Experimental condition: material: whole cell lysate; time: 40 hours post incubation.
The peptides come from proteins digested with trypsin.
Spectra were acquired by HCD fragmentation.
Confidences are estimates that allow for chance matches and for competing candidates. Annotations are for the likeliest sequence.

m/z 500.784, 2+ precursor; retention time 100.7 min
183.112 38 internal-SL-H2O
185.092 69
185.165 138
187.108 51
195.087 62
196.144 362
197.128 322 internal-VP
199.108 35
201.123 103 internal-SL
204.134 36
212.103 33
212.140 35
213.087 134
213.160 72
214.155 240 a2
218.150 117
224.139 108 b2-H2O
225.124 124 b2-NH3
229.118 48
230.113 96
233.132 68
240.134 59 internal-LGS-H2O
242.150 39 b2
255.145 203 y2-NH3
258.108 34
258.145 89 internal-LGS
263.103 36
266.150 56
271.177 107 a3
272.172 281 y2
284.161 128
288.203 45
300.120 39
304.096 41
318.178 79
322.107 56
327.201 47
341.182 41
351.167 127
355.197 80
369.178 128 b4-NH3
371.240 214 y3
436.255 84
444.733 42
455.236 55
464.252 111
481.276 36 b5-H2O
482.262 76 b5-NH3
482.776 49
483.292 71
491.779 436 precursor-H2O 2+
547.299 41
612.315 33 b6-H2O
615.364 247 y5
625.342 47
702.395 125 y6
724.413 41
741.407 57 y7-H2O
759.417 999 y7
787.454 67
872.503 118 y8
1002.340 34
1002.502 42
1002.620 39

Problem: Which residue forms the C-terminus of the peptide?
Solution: Arginine, R.

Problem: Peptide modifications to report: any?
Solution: The answer is no.

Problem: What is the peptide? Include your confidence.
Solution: QLGSLMVPR
Match confidence: very strong, 99%

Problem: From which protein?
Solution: CBS domain protein (CT0541, Q8KEZ1), residues 212 to 220.

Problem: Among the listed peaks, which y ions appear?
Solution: y2, y3, y5, y6, y7 and y8.

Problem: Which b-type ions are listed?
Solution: b2.